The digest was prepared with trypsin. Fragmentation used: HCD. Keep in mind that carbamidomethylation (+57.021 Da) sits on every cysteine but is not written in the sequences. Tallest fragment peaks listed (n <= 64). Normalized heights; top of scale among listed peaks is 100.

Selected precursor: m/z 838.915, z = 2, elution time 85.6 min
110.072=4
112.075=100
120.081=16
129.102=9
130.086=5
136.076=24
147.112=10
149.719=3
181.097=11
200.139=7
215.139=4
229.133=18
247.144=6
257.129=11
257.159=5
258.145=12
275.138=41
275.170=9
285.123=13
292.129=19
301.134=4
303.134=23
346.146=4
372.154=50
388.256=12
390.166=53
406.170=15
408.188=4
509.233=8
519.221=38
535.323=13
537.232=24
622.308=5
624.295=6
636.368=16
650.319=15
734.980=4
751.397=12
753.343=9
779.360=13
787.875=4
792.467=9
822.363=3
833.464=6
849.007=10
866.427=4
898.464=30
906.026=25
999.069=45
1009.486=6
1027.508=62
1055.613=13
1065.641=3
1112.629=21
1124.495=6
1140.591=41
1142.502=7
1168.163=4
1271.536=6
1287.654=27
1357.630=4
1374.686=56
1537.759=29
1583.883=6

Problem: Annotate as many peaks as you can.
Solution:
147.112,y1+ +K
275.170,y2+ +Q
388.256,y3+ +I
535.323,y4+ +F
636.368,y5+ +T
751.397,y6+ +D
898.464,y7+ +F
1027.508,y8+ +E
1140.591,y9+ +I
1287.654,y10+ +F
1374.686,y11+ +S
1537.759,y12+ +Y
303.134,b2+ +[Acetyl]-PY
390.166,b3+ +S
537.232,b4+ +F
650.319,b5+ +I
779.360,b6+ +E
1142.502,b9+ +FDT
129.102,y1-H2O+
130.086,y1-NH3+
257.159,y2-H2O+
258.145,y2-NH3+
285.123,b2-H2O+
372.154,b3-H2O+
519.221,b4-H2O+
1124.495,b9-H2O+
112.075,a1+
275.138,a2+
120.081,imm(F)
136.076,imm(Y)

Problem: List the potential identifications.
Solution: [Acetyl]-PYSFIEFDTFIQK (confidence 99%)

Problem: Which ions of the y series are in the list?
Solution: y1, y2, y3, y4, y5, y6, y7, y8, y9, y10, y11 and y12.

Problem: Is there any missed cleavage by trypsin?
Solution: Zero missed sites.